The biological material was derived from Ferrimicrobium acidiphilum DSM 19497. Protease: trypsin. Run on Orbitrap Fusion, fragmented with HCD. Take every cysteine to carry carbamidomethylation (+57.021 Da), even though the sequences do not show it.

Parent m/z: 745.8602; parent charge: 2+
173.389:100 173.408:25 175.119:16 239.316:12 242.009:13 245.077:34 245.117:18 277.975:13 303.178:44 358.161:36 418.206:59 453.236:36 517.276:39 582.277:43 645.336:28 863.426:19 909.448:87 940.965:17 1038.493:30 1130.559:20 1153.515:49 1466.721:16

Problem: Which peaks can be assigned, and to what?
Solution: y1 +R = 175.12, y2 +Q = 303.18, y3 +D = 418.21, y4 +V = 517.28, y5 +Q = 645.34, y7 +YT = 909.45, y8 +E = 1038.49, y9 +D = 1153.52, b4 = 453.24, b5 +E = 582.28, internal-DE = 245.08, internal-IDE = 358.16

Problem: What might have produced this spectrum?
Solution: (-17.03)-QIIDEYTQVDQR 0.99

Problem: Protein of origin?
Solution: Hyaluronan synthase (hyaD2, A0A0D8FWF3), residues 205 to 216.

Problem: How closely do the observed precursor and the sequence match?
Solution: Taking 745.8597 as the calculated m/z, the error equals +0.6 ppm.

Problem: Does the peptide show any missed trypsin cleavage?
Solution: Zero.